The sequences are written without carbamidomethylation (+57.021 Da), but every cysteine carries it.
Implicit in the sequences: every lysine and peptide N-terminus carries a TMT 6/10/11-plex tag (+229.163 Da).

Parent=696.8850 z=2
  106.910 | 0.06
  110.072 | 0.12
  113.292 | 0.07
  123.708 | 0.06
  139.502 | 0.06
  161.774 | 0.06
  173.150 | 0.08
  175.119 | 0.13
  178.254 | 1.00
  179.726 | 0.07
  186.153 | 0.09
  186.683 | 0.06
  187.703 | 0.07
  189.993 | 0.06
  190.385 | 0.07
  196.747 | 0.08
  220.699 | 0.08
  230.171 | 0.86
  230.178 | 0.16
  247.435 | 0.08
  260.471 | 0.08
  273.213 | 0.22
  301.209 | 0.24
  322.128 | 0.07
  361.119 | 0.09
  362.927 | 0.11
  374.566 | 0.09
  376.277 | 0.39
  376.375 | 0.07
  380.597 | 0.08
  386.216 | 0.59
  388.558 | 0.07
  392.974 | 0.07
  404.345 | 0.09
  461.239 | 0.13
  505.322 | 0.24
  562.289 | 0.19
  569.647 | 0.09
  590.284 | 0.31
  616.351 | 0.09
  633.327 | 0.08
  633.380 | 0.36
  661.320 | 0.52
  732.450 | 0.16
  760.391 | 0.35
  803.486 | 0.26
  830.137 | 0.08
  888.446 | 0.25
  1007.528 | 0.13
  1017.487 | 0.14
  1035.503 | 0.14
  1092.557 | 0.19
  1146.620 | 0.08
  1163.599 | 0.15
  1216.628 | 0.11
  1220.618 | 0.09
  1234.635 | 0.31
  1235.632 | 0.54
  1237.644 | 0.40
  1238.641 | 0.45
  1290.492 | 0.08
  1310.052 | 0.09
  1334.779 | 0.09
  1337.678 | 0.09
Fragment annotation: 376.28 -> y1 | 505.32 -> y2 | 633.38 -> y3 | 732.45 -> y4 | 803.49 -> y5 | 1092.56 -> y7 | 301.21 -> b1 | 461.24 -> b2 | 590.28 -> b3 | 661.32 -> b4 | 760.39 -> b5 | 888.45 -> b6 | 1017.49 -> b7 | 616.35 -> y3-17 | 273.21 -> a1 | 562.29 -> a3 | 633.33 -> a4 | 361.12 -> int CEA | 230.17 -> intact tag
Assignment: ACEAVQEK
ID confidence: secure
PTMs: only the fixed ones
Chemical formula: C53[13C]8H103N13[15N]2O19S
Calculated mass: 1391.7484 Da
Precursor error: +5.0 ppm
Cleavages seen: 7 of 7
Residues the ladder does not order: none

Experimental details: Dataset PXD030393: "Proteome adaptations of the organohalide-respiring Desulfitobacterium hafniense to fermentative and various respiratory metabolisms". Sample: Desulfitobacterium hafniense DCB-2. Sample conditions: strain: DCB-2; material: cells; extract: OFF-Gel peptide fraction; fraction: 01. The peptides come from proteins digested with trypsin. Fragment spectra were generated by HCD and measured on Orbitrap Fusion Lumos.